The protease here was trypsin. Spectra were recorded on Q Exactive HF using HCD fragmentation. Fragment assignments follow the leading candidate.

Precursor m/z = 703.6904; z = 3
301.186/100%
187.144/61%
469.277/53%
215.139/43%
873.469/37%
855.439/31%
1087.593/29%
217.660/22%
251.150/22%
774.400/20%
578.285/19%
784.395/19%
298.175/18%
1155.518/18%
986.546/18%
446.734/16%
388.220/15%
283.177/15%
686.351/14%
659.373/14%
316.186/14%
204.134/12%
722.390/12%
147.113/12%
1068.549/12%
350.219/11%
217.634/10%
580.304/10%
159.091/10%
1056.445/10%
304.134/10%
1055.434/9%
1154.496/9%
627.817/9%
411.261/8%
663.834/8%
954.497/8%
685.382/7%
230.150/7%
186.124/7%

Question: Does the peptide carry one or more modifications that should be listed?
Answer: The answer is no.

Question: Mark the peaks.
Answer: 147.113: y1, 204.134: y2, 301.186: y3, 469.277: y5, 784.395: y7, 855.439: y8, 954.497: y9, 1068.549: y10, 722.390: b6, 578.285: b10²⁺, 627.817: b11²⁺, 186.124: y2-H2O, 283.177: y3-H2O, 580.304: y6-H2O, 446.734: b8-H2O²⁺, 159.091: Imm-W

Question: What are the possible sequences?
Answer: LRDVTHSTMNVAWEPAPGK, 0.99